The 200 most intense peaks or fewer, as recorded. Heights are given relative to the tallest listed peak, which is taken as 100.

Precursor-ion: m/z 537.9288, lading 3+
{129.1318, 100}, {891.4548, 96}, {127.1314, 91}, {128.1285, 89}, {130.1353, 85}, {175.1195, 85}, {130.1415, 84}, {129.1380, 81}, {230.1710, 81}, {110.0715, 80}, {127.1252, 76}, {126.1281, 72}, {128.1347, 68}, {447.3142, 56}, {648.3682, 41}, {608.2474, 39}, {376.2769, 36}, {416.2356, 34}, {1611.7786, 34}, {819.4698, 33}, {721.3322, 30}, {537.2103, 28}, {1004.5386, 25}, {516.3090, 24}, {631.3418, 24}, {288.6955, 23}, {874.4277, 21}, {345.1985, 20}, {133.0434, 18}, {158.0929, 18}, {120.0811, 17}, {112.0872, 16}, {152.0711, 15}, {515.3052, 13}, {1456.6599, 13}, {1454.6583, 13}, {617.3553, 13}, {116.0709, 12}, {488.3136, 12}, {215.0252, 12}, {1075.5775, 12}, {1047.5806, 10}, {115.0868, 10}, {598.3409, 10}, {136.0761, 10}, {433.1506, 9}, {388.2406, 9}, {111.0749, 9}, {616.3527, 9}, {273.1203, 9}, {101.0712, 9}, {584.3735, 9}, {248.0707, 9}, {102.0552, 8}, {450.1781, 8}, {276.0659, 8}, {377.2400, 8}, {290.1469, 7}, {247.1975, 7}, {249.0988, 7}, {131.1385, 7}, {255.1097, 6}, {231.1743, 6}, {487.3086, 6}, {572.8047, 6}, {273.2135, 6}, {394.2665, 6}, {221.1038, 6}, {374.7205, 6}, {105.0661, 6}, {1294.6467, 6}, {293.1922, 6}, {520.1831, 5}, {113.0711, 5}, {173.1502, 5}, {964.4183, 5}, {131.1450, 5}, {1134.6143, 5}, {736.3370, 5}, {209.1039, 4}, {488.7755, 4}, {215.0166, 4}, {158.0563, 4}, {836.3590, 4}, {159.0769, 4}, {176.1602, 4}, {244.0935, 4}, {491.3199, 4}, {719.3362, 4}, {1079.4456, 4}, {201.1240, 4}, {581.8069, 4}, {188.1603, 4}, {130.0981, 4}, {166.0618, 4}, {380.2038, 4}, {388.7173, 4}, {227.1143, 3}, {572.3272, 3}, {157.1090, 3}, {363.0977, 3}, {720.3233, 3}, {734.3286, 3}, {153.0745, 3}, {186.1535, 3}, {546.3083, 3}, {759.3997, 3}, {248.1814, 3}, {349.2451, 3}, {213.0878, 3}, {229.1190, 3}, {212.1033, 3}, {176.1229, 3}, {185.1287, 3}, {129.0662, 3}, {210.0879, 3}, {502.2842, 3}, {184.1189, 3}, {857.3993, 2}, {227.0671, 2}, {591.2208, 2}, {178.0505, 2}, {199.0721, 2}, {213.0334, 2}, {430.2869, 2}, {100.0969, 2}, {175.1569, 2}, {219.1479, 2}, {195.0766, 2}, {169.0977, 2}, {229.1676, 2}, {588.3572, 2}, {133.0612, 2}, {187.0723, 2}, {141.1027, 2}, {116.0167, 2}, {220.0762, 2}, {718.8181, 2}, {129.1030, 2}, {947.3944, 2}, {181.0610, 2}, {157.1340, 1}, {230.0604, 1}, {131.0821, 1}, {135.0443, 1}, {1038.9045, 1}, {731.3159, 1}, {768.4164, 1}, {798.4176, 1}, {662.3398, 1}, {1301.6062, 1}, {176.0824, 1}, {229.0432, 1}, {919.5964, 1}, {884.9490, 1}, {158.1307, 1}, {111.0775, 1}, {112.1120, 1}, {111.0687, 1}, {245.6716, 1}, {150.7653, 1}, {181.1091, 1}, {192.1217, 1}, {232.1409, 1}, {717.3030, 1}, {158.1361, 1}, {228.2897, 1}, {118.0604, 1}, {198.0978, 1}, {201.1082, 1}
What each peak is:
| m/z | ion |
|---|---|
| 101.0712 | Q immonium |
| 112.0872 | R-NH3 immonium |
| 120.0811 | F immonium |
| 126.1281 | tag reporter |
| 127.1252 | tag reporter |
| 127.1314 | tag reporter |
| 128.1285 | tag reporter |
| 128.1347 | tag reporter |
| 129.1318 | tag reporter |
| 129.1380 | tag reporter |
| 130.1353 | tag reporter |
| 130.1415 | tag reporter |
| 131.1385 | tag reporter |
| 131.1450 | tag reporter |
| 133.0434 | C(cam) immonium |
| 157.1090 | y1-H2O |
| 158.0929 | y1-NH3 |
| 175.1195 | y1 |
| 176.1229 | y1 iso1 |
| 230.1710 | cleaved tag |
| 231.1743 | cleaved tag iso1 |
| 273.1203 | y2-NH3 |
| 290.1469 | y2 |
| 349.2451 | a1 |
| 363.0977 | int. SC(cam)D |
| 377.2400 | b1 |
| 380.2038 | b4-NH3++ |
| 388.7173 | b4++ |
| 433.1506 | y3-NH3 |
| 450.1781 | y3 |
| 520.1831 | y4-NH3 |
| 572.8047 | b8-H2O++ |
| 581.8069 | b8++ |
| 591.2208 | y5-NH3 |
| 608.2474 | y5 |
| 631.3418 | b3-NH3 |
| 648.3682 | b3 |
| 719.3362 | b10++ |
| 721.3322 | y6 |
| 759.3997 | b4-NH3 |
| 836.3590 | y7 |
| 874.4277 | b5-NH3 |
| 891.4548 | b5 |
| 947.3944 | y8-NH3 |
| 964.4183 | y8 |
| 1004.5386 | b6 |
| 1047.5806 | a7 |
| 1075.5775 | b7 |
| 1079.4456 | y9 |
| 1611.7786 | prec |
Best candidate: (tmt)-FRDQDLASC(cam)DR
Confidence: 99%
Lower-ranked matches: none found
Modifications: a TMT 6/10/11-plex tag on the N-terminus and carbamidomethylation on C9
Calculated monoisotopic mass: 1610.7674 Da
Precursor error: -1.7 ppm
Organism: Homo sapiens
Observed mass: 1610.765 Da

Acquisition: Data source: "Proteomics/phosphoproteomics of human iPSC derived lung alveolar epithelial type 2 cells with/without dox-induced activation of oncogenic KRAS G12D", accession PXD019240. Sample: Homo sapiens. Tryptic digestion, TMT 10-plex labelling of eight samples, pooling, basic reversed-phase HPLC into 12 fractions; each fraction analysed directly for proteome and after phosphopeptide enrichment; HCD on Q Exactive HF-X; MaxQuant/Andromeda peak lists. Recorded for this sample: strain: iPSC line with NKX2-1 GFP and SFTPC tdTomato reporters; material: iPSC-derived alveolar epithelial type 2 cells; genotype: doxycycline-inducible KRAS G12D in AAVS1; extract: whole proteome; tmt mix: doxycycline vs vehicle. The digestion used trypsin. Instrument: Q Exactive HF-X. These are deconvoluted peaks, so an ion of higher charge, the precursor included, can appear at its 1+ m/z.